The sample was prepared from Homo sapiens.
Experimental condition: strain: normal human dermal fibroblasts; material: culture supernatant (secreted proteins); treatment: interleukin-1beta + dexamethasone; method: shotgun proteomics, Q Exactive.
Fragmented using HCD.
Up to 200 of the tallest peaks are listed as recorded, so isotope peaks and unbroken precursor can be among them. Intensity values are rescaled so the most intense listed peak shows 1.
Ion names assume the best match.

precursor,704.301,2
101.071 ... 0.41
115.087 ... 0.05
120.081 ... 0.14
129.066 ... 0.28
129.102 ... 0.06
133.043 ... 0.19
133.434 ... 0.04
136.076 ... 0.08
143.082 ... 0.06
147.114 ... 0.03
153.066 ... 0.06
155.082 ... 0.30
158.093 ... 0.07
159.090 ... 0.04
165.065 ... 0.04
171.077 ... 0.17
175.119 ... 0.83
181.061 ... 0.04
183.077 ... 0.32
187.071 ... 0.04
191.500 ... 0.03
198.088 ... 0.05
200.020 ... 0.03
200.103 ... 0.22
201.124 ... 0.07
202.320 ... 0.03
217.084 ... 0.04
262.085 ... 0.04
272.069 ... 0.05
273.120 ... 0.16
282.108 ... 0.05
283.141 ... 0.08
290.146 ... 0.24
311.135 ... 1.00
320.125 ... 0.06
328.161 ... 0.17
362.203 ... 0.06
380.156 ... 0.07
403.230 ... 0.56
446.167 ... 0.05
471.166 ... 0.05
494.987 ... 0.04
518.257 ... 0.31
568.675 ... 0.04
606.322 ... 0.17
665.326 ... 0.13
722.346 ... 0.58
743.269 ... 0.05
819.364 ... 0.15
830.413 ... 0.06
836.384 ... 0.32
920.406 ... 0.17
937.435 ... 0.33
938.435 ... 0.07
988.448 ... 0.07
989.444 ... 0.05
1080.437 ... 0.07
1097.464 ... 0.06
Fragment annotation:
* 101.071 = Imm-Q
* 120.081 = Imm-F
* 133.043 = Imm-C(cam)
* 155.082 = a2
* 158.093 = y1-NH3
* 165.065 = b2-H2O
* 175.119 = y1
* 183.077 = b2
* 200.103 = int(AQ)
* 262.085 = int(C(+57.02)T)
* 273.120 = y2-NH3
* 283.141 = a3
* 290.146 = y2
* 311.135 = b3
* 320.125 = int(GFD)
* 403.230 = y3
* 471.166 = b4
* 518.257 = y4
* 665.326 = y5
* 722.346 = y6
* 819.364 = y7-NH3
* 836.384 = y7
* 920.406 = y8-NH3
* 937.435 = y8
* 938.435 = y8 iso1
* 1080.437 = y9-NH3
* 1097.464 = y9
Match: (-17.03)-QAQC(+57.02)TNGFDLDR (almost certain, 99%)
Modified residues: cyclisation to pyroglutamate on the N-terminus and carbamidomethylation on C4 | Elemental formula: C57H86N18O22S | Intensity explained: 76% | Backbone bonds with an ion: 10 of 11 | Protein: Fibulin-5 (FBLN5, Q9UBX5) | Residues: 24-35 | Organism: Homo sapiens | Measured neutral mass: 1406.587 Da | Residues whose order the peaks leave open: Q1-A2